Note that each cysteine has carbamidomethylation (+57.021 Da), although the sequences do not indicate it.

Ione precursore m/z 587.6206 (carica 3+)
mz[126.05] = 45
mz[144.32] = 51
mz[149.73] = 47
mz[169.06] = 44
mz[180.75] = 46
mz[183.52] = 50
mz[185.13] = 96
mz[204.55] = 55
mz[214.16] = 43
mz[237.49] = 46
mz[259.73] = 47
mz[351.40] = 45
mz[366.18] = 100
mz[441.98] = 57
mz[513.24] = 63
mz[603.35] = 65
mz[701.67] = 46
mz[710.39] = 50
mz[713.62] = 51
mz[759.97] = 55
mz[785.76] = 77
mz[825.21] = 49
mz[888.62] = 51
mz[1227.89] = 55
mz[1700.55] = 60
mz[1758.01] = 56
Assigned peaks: b3 = 366.18 | y6 = 603.35 | b4 = 513.24
Likeliest peptide: DIHFMPCSGLTGANLK
Match confidence: 60%

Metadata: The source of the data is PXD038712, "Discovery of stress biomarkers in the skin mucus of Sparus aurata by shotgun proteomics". Species of origin: Sparus aurata. Sample conditions: material: skin mucus; treatment: hypoxia. The proteins were cleaved with trypsin. Acquisition was done on Q Exactive.